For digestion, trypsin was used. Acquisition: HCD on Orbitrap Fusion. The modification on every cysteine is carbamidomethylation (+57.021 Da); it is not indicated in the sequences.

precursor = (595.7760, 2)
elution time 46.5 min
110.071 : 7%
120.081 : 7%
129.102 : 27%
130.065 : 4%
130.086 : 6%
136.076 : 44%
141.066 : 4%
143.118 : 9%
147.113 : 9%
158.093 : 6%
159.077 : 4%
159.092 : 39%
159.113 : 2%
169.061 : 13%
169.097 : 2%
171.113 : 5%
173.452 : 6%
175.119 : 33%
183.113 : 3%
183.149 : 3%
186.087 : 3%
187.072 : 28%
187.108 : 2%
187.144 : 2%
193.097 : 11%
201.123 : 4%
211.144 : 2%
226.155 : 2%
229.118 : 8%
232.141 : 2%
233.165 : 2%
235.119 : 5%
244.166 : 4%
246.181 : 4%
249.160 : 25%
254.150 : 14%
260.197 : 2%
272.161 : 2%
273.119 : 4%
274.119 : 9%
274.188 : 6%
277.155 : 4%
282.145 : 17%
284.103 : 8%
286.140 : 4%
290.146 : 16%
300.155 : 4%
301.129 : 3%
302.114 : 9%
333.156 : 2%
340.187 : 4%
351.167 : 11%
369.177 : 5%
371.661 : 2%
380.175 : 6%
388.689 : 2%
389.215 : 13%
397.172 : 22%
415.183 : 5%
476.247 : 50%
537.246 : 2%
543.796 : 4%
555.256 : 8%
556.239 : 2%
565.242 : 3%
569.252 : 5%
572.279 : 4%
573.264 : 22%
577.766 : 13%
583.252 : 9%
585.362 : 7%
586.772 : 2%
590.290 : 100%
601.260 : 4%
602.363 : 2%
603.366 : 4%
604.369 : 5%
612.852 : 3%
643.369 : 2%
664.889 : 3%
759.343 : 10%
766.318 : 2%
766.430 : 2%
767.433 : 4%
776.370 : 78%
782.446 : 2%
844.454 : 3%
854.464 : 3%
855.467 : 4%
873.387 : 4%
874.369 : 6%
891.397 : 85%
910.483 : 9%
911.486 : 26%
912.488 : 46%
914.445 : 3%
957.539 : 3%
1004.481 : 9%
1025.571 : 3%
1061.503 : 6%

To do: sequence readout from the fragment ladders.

The 2+ precursor ion, m/z 595.7760, has neutral mass 1189.537 Da.

y series, read from the C-terminus, beginning at water plus a proton (19.018):
y1 175.119: +156.101 = R
y2 290.146: +115.027 = D
y3 389.215: +99.069 = V
y4 476.247: +87.032 = S
y5 590.290: +114.043 = N
y6 776.370: +186.080 = W
y7 891.397: +115.027 = D
y8 1004.481: +113.084 = L/I
y9 1061.503: +57.022 = G
Difference between MH+ and the last y ion: 129.04 = E

With a proton (1.007) as the starting point, the b ladder from the N-terminus reads:
b(n) 187.072: +186.065 = a gap that may be W, or A + D, or E + G (this step gives no order)
b(n) 300.155: +113.083 = L/I
b(n) 415.183: +115.028 = D
b(n) 601.260: +186.077 = W

The peptide that matches is EGLDWNSVDR, with a calculated mass of 1189.536 Da. Note that the steps do not separate L from I.

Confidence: confident, 99%
Assigned peaks: 143.118 = internal GL-CO, 158.093 = y1-NH3+, 159.077 = a2+, 159.092 = Imm-W, 159.113 = internal SV-CO, 169.061 = b2-H2O+, 169.097 = internal SV-H2O, 171.113 = internal GL, 175.119 = y1+, 187.072 = b2+, 187.108 = internal SV, 201.123 = internal LD-CO, 229.118 = internal LD, 272.161 = a3+, 273.119 = y2-NH3+, 274.119 = internal DW-CO, 282.145 = b3-H2O+, 286.140 = internal GLD, 290.146 = y2+, 300.155 = b3+, 301.129 = internal WN, 302.114 = internal DW, 380.175 = y6-NH3++, 388.689 = y6++, 389.215 = y3+, 397.172 = b4-H2O+, 415.183 = b4+, 476.247 = y4+, 572.279 = y5-H2O+, 573.264 = y5-NH3+, 583.252 = b5-H2O+, 586.772 = precursor-H2O++, 590.290 = y5+, 601.260 = b5+, 759.343 = y6-NH3+, 776.370 = y6+, 873.387 = y7-H2O+, 874.369 = y7-NH3+, 891.397 = y7+, 1004.481 = y8+, 1061.503 = y9+